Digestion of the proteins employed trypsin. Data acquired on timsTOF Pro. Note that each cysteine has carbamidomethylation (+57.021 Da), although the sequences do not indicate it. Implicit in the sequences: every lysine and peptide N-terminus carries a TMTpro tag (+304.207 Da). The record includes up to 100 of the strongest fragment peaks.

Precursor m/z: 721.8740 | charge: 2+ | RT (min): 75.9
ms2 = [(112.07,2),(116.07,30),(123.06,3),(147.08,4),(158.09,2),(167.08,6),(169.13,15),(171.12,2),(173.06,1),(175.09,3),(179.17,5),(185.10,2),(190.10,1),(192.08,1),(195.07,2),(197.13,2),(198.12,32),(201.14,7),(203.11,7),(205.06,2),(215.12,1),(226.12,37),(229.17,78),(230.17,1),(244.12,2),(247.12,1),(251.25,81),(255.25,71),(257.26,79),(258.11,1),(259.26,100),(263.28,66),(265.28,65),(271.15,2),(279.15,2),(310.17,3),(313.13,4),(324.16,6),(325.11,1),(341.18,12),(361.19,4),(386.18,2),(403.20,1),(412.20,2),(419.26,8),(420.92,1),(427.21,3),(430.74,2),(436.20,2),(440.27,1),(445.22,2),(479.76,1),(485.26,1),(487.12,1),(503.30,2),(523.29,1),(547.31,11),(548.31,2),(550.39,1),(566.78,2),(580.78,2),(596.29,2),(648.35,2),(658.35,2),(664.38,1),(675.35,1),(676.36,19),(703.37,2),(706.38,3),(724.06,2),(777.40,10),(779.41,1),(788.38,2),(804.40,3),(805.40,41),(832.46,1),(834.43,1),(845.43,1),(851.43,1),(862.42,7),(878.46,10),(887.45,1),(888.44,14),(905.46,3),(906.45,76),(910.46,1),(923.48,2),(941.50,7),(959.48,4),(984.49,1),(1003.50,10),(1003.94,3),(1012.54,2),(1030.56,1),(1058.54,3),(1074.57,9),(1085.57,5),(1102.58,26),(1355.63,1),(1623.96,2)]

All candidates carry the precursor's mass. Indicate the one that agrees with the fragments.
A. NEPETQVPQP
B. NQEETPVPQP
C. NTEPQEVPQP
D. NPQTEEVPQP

Select B (NQEETPVPQP).

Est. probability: 99%
Annotated peaks: 906.45 -> b_5; 805.40 -> b_4; 226.12 -> y_2-H2O; 1102.58 -> b_7; 676.36 -> b_3; 888.44 -> b_5-H2O; 341.18 -> y_3; 547.31 -> b_2; 878.46 -> a_5; 1003.50 -> b_6; 777.40 -> a_4; 1074.57 -> a_7; 419.26 -> b_1; 324.16 -> y_3-NH3; 788.38 -> b_4-NH3; 658.35 -> b_3-H2O